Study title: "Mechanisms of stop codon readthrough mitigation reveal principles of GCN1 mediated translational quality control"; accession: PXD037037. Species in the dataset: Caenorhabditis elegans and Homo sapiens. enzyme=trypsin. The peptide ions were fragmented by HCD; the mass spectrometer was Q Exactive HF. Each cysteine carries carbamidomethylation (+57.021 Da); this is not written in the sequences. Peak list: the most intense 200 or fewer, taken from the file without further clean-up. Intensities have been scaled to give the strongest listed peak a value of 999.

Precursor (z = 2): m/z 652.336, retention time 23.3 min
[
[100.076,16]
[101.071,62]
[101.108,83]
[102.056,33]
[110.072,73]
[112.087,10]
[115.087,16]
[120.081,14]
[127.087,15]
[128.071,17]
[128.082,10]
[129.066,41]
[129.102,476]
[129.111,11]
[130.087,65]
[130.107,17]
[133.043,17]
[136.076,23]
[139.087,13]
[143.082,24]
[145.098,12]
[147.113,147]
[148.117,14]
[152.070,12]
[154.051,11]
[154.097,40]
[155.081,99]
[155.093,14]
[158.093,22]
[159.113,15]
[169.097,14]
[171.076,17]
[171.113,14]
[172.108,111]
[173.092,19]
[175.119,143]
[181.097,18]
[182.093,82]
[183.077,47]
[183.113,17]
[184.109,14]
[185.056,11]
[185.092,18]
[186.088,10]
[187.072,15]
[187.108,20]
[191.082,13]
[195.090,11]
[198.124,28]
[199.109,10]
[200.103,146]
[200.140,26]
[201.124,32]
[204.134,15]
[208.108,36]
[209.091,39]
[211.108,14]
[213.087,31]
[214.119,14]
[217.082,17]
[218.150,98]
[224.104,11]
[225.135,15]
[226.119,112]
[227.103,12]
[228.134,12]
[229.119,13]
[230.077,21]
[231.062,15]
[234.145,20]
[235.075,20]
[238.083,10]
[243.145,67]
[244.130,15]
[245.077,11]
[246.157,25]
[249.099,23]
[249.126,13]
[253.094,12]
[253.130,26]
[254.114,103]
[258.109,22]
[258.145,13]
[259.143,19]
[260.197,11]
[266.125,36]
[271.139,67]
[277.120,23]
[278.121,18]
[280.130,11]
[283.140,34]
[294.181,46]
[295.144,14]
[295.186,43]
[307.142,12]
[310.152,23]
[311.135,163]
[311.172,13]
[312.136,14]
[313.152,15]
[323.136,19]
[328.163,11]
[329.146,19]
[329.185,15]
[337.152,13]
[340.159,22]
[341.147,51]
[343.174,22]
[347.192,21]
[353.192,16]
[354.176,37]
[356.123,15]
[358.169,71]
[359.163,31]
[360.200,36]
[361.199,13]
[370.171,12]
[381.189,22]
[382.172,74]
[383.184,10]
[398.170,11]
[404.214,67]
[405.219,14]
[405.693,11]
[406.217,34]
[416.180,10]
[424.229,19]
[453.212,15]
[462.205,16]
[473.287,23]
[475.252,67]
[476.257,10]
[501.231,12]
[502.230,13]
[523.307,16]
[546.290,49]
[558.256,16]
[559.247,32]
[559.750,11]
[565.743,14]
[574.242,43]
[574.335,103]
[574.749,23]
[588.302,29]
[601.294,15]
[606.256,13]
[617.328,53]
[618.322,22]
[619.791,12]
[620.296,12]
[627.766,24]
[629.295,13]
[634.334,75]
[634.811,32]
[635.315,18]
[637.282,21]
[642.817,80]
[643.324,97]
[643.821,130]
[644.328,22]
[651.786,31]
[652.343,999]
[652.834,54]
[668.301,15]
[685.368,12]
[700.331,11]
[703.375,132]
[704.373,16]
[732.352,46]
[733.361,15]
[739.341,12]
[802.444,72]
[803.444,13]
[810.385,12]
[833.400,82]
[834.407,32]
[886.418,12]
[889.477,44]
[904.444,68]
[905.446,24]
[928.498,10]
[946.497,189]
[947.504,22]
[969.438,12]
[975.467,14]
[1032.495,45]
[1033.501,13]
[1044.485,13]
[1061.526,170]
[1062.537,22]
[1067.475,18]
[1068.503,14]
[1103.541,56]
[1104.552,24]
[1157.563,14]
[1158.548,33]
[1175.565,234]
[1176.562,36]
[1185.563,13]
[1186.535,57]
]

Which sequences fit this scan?
KNDGSVETINAR (confident, 99%)

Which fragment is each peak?
mz,ion
101.108,a1
102.056,immonium E
112.087,immonium R-NH3
158.093,y1-NH3
175.119,y1
225.135,b2-H2O
226.119,b2-NH3
243.145,b2
244.130,internal GSV
246.157,y2
311.172,internal TIN-H2O
329.185,internal TIN
340.159,b3-H2O
341.147,b3-NH3
343.174,y3-NH3
358.169,b3
360.200,y3
398.170,b4-NH3
473.287,y4
502.230,b5
574.335,y5
601.294,b6
643.324,precursor-H2O++
643.821,precursor-NH3++
644.328,precursor-NH3++ isotope
685.368,y6-H2O
703.375,y6
704.373,y6 isotope
802.444,y7
803.444,y7 isotope
889.477,y8
946.497,y9
947.504,y9 isotope
1061.526,y10
1062.537,y10 isotope
1157.563,y11-H2O
1158.548,y11-NH3
1175.565,y11
1176.562,y11 isotope

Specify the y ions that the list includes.
y1, y2, y3, y4, y5, y6, y7, y8, y9, y10 and y11.